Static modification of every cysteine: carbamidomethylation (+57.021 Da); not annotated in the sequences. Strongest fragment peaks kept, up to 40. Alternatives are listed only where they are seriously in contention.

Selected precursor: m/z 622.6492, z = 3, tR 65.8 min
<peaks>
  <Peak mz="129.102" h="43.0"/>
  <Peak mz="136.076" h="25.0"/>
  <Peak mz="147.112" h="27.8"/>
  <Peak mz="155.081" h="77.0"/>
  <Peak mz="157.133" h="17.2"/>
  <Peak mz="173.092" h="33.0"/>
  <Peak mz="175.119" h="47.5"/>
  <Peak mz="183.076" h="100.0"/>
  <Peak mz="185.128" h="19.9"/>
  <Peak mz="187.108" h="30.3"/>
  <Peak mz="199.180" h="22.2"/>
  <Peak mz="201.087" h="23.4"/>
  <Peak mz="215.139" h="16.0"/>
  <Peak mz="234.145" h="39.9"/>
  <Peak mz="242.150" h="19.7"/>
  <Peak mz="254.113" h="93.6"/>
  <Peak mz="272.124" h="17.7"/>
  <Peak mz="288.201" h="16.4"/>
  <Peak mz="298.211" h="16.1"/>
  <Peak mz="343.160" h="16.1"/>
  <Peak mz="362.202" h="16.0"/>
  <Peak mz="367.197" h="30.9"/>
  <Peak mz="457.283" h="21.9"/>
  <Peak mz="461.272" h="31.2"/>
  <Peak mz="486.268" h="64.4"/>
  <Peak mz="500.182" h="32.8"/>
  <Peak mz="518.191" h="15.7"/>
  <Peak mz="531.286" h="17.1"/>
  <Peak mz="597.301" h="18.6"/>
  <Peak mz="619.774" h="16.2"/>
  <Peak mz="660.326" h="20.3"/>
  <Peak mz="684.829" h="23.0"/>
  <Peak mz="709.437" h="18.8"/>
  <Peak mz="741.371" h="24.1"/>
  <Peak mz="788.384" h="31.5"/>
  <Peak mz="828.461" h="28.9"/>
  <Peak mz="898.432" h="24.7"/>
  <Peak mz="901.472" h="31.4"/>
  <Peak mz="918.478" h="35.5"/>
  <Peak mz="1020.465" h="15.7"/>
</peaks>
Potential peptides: {"[Acetyl]-SAALLLQNDHNADVQSK": "leaning, 80%"}
Neutral mass: 1864.926 Da
Fragment annotation: 129.102: y1-H2O; 147.112: y1; 157.133: internal AL-CO; 173.092: a2; 183.076: b2-H2O; 185.128: internal AL; 201.087: b2; 234.145: y2; 242.150: internal LQ; 254.113: b3-H2O; 272.124: b3; 298.211: internal ALL; 343.160: internal DVQ; 362.202: y3; 367.197: b4-H2O; 461.272: y4; 619.774: y11-NH3++; 684.829: y12++; 741.371: y13++; 898.432: y8

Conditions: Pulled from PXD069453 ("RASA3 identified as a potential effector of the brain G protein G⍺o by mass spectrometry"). Sample from Mus musculus. Experimental condition: material: whole brain lysate immunoprecipitate; treatment: control IgG IP; extract: gel plug in-gel tryptic digest. Protease: trypsin. For these measurements the instrument was Q Exactive Plus.